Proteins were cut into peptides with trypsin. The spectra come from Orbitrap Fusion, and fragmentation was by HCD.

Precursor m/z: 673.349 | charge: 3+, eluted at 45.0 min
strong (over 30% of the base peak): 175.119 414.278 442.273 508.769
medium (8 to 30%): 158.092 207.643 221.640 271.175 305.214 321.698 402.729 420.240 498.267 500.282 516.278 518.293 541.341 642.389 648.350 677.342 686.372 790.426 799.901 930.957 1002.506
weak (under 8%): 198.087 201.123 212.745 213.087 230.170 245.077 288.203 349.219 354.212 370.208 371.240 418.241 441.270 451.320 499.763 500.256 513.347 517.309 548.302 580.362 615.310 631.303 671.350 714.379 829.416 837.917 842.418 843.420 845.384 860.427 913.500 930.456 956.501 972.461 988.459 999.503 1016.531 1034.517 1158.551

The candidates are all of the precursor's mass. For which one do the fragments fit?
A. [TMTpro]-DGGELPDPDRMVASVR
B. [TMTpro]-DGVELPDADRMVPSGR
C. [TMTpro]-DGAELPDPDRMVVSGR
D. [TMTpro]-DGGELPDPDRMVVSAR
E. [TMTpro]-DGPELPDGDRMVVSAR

(C)

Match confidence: 99%
Peak identities:
508.769,y9++
175.119,y1
402.729,y7++
677.342,b4
1002.506,b7
500.282,y5-NH3
305.214,whole tag
790.426,b5
420.240,b1
648.350,y6
158.092,y1-NH3
799.901,y15++
548.302,b3
671.350,y12++
999.503,y9-NH3
1016.531,y9
213.087,internal PD
500.256,y9-NH3++
418.241,y4
499.763,y9-H2O++
517.309,y5